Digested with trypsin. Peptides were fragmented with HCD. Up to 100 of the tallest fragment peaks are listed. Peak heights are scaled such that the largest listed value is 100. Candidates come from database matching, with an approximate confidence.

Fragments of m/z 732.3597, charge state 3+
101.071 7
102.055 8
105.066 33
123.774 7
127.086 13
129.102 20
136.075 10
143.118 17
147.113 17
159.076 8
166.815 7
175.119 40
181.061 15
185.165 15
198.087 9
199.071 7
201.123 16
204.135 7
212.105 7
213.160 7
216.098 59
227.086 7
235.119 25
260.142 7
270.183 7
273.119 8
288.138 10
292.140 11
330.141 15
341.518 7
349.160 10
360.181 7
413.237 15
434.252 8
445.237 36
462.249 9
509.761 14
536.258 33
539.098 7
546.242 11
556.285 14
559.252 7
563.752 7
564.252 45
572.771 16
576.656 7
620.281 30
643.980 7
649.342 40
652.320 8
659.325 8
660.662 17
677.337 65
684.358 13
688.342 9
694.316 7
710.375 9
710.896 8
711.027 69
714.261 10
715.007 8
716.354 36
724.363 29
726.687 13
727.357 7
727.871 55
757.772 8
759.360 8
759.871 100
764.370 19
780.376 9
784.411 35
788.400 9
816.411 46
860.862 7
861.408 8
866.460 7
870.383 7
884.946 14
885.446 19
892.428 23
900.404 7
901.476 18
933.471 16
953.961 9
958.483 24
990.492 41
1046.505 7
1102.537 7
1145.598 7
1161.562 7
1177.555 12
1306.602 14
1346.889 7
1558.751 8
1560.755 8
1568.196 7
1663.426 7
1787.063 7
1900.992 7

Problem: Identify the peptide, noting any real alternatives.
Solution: {"SQGGPHLSGAVGEEIRPSM(ox)NR": 0.99}

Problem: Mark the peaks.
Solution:
101.071  imm. Q
102.055  imm. E
175.119  y1
198.087  b2-H2O
199.071  b2-NH3
201.123  internal-LS
212.105  internal-GGP
216.098  b2
235.119  internal-PH
273.119  b3
292.140  internal-GPH
330.141  b4
349.160  internal-GGPH
413.237  y7-CH4SO 2+
445.237  y7 2+
509.761  y8 2+
536.258  a6
546.242  b6-H2O
556.285  y5-CH4SO
564.252  b6
620.281  y5
649.342  a7
652.320  y11 2+
659.325  b7-H2O
660.662  y19 3+
677.337  b7
684.358  y13-CH4SO 2+
711.027  precursor-CH4SO 3+
716.354  y13 2+
726.687  precursor-NH3 3+
727.871  y14-CH4SO 2+
759.360  y6-NH3
759.871  y14 2+
764.370  b8
784.411  y15-CH4SO 2+
788.400  b16 2+
816.411  y15 2+
884.946  y16 2+
885.446  y16 2+ isotope
892.428  b10
933.471  y17 2+
953.961  b19 2+
990.492  y19 2+
1177.555  b13
1306.602  b14
1558.751  b16-NH3